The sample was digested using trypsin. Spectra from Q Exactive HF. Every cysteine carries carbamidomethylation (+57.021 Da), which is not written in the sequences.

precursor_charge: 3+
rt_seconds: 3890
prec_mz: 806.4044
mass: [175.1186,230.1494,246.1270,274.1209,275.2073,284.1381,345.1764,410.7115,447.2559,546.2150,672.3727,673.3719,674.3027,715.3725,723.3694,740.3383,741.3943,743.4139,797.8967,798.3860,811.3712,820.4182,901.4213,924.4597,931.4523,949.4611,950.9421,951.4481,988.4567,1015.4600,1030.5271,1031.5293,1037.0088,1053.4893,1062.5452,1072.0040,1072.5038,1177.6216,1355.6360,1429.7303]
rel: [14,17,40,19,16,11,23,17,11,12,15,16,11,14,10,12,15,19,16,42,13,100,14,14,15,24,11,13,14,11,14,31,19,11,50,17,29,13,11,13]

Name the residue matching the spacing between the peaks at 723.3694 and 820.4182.
Gap 97.0488: proline (P), residue mass 97.0528.

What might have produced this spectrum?
TKDPWLCSPNGVLEPFEGDKK, very likely, 90%

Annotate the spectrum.
y(2)+ (275.2073); y(4)+ (447.2559); y(6)+ (723.3694); y(7)+ (820.4182); y(7)++ (410.7115); y(8)+ (949.4611); y(9)+ (1062.5452); y(13)+ (1429.7303); y(13)++ (715.3725); y(18)++ (1037.0088); b(2)+ (230.1494); b(3)+ (345.1764); b(6)+ (741.3943); b(7)+ (901.4213); b(8)+ (988.4567); b(12)+ (1355.6360); y(8)-H2O+ (931.4523); int(LC-CO) (246.1270); int(LC) (274.1209); int(PW) (284.1381); int(PFEGD) (546.2150)